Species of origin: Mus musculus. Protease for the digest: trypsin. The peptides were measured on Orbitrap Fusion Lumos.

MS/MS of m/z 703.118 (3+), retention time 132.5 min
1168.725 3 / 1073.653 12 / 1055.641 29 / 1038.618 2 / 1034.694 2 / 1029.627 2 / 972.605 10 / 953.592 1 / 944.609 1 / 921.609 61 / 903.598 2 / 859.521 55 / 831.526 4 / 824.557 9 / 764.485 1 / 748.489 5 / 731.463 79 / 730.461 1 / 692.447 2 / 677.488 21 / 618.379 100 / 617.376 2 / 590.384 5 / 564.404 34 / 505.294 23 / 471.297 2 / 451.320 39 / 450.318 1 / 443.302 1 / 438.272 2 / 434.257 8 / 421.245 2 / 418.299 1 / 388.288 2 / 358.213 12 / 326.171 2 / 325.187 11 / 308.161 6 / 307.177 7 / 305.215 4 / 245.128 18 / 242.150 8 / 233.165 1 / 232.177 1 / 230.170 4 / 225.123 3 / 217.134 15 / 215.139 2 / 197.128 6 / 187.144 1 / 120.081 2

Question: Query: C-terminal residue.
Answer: Residue: lysine (K).

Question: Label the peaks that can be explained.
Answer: 451.320 is y1 +K[TMTpro], 564.404 is y2 +L, 677.488 is y3 +L, 824.557 is y4 +F, 921.609 is y5 +P, 1034.694 is y6 +I, 434.257 is b1 +[TMTpro]-E, 505.294 is b2 +A, 618.379 is b3 +L, 731.463 is b4 +L, 859.521 is b5 +Q, 972.605 is b6 +I, 1073.653 is b7 +T, 1055.641 is b7-H2O, 1168.725 is b8-H2O, 590.384 is a3, 831.526 is a5, 944.609 is a6, 187.144 is int(IT-CO), 197.128 is int(IT-H2O), 215.139 is int(IT), 217.134 is int(PF-CO), 242.150 is int(LQ), 245.128 is int(PF), 358.213 is int(IPF), 471.297 is int(IPFL), 120.081 is imm(F), 305.215 is cleaved tag

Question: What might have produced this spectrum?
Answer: {"[TMTpro]-EALLQITIPFLLK[TMTpro]": "99%"}

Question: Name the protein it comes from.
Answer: Protein Niban 2 (Niban2, Q8R1F1), residues 494 to 506.